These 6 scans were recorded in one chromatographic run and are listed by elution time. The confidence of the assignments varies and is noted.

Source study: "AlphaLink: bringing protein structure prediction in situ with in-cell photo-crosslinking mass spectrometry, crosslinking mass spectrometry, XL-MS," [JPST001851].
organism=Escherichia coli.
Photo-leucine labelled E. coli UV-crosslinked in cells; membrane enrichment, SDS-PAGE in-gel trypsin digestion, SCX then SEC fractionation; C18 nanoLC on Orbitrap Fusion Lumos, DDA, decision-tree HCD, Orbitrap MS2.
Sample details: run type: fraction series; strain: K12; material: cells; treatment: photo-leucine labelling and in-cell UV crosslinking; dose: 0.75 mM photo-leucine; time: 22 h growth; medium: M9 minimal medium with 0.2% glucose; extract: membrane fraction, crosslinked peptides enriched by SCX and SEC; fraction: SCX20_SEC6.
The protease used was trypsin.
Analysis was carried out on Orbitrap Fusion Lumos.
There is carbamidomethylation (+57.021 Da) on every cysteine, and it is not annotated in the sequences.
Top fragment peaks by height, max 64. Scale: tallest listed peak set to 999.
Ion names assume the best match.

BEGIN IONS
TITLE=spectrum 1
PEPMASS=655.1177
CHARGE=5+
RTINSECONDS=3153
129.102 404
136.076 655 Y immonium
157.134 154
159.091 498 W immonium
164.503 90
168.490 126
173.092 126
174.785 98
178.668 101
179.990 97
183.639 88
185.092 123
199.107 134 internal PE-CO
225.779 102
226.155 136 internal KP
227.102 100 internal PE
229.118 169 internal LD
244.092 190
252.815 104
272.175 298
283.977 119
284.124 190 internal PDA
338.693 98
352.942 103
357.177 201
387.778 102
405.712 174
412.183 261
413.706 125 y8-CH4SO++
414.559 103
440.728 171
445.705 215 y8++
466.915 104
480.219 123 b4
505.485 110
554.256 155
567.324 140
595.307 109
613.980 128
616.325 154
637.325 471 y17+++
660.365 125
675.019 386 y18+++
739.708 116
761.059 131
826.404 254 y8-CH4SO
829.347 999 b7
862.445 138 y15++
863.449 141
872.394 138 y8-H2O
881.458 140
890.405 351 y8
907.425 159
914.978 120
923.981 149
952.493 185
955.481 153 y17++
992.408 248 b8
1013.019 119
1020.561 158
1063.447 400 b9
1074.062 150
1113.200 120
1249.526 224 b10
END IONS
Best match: (pyro)-QRPDAYDYAWLADALDRLHKPEEAAAM(ox)R
Probability: 90%
Molecular formula: C144H215N41O45S
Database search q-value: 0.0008
Observed mass: 3270.552 Da

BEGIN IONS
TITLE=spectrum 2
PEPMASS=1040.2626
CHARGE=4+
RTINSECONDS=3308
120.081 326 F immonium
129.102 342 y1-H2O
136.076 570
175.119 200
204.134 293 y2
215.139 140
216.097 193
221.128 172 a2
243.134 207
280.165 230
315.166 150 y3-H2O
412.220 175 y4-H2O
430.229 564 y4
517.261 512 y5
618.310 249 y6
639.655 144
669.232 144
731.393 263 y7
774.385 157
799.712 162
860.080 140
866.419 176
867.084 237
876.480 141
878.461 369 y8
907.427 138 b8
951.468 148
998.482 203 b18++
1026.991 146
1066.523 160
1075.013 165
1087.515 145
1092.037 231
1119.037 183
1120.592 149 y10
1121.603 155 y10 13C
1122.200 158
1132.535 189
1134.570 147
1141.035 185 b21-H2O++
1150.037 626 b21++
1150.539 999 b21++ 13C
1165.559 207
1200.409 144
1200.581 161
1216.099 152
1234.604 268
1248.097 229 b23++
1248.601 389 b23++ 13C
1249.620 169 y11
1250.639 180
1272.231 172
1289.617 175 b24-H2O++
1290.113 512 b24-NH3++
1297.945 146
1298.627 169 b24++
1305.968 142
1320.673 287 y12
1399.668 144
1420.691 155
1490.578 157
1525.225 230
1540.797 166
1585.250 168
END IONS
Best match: TFM(ox)ETPLAHPQRGEAELASTDPVTIEAEELFITSPEGK
Probability: 90%
Molecular formula: C182H285N45O64S
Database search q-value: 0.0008
Observed mass: 4157.021 Da

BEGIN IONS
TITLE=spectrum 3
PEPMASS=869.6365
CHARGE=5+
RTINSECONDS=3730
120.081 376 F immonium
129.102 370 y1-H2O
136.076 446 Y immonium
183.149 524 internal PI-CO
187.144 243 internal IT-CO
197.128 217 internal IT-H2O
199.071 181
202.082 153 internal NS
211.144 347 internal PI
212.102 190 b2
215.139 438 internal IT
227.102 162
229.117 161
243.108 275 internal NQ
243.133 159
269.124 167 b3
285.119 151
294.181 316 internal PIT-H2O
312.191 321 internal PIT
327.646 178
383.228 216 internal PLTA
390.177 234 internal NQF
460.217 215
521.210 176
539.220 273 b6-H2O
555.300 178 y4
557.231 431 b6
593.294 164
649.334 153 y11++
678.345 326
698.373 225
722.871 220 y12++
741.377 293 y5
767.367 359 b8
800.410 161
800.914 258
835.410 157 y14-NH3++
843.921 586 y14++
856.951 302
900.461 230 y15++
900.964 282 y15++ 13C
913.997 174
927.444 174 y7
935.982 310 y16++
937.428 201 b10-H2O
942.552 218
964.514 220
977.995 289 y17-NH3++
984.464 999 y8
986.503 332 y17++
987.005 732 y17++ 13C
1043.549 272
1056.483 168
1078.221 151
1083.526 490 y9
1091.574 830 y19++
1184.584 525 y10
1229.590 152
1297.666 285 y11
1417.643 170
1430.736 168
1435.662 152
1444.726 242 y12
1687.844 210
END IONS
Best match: NPGNSSPITSESNTVDGKYTLPLTAINQFLTVGGEWRHDK
Probability: 90%
Molecular formula: C190H295N53O64
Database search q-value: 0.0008
Observed mass: 4343.146 Da

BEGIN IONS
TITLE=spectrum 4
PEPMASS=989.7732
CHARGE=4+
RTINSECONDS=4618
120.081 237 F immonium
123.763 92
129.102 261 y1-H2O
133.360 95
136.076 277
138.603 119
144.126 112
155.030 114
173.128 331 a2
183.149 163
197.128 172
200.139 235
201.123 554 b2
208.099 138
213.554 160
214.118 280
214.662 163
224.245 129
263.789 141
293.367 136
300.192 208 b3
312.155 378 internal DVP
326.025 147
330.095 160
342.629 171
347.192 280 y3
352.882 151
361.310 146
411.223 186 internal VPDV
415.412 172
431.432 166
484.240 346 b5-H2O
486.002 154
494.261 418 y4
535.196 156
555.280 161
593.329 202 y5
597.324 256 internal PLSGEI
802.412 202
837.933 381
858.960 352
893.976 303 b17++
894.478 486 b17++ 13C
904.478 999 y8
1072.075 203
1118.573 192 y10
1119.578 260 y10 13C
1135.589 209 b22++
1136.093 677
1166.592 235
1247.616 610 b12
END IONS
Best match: SLVSDDKKDTGTIEIIAPLSGEIVNIEDVPDVVFAEK
Probability: 90%
Molecular formula: C175H287N41O62
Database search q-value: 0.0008
Observed mass: 3955.064 Da

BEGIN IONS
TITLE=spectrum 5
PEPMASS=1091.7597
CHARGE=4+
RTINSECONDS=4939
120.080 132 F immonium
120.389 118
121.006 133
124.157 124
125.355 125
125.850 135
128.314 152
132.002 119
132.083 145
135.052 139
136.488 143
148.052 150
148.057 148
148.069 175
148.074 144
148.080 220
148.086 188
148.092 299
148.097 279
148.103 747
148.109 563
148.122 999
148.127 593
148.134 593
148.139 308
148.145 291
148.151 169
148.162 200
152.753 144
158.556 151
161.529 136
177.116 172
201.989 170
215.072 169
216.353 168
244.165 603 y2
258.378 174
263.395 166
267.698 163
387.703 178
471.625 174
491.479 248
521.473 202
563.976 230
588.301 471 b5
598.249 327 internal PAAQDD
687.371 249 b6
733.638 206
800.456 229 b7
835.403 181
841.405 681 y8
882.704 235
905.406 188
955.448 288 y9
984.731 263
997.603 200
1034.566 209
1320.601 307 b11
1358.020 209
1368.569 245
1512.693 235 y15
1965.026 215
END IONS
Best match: VPYDIVLEM(ox)DEINDDFADTDTVLVIGANDTVNPAAQDDPK
Probability: 60%
Observed mass: 4363.010 Da

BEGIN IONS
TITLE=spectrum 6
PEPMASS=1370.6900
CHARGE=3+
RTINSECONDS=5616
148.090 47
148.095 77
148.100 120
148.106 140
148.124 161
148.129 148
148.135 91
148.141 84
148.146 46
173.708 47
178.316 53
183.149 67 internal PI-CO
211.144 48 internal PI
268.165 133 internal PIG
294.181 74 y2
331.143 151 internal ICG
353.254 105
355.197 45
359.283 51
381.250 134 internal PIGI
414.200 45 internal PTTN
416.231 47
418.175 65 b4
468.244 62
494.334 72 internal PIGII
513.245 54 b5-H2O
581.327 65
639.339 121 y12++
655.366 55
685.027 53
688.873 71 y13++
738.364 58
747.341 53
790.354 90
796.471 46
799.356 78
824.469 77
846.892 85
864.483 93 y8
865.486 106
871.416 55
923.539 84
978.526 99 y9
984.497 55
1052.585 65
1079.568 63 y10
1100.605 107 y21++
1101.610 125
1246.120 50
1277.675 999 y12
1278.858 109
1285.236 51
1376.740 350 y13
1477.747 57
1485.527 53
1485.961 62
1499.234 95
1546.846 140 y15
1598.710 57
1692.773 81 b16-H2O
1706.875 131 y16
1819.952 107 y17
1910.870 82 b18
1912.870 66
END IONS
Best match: TCGVLSEDDTFGTITIAEPIGIICGIVPTTNPTSTAIFK
Probability: 90%
Molecular formula: C181H293N43O61S2
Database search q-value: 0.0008
Observed mass: 4109.048 Da